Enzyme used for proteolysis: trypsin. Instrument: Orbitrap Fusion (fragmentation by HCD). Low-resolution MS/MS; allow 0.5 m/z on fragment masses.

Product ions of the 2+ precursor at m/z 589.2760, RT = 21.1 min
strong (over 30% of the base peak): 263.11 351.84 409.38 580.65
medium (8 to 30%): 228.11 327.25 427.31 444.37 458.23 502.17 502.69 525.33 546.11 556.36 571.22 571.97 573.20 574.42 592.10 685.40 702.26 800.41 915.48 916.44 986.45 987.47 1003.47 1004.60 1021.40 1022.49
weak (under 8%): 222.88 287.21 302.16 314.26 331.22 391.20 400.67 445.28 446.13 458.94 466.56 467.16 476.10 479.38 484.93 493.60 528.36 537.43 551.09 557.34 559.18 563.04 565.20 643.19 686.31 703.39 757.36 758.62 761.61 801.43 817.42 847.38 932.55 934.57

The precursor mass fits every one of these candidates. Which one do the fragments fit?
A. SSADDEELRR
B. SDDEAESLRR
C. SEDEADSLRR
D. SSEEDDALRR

A = SSADDEELRR.

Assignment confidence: confident
Ion assignments: 331.22 y2 +RR; 444.37 y3 +L; 702.26 y5 +EE; 351.84 y5^2; 817.42 y6 +D; 409.38 y6^2; 932.55 y7 +D; 546.11 y9^2 +SA; 476.10 b5; 847.38 b8 +EEL; 314.26 y2-17; 427.31 y3-17; 556.36 y4-17; 685.40 y5-17; 800.41 y6-17; 915.48 y7-17; 228.11 b3-18; 458.23 b5-18; 502.17 y8^2 or b9^2; 986.45 b9-17 or y8-17; 1003.47 y8 or b9; 580.65 precursor-18^2; 445.28 y3 isotope; 686.31 y5-17 isotope; 801.43 y6-17 isotope; 916.44 y7-17 isotope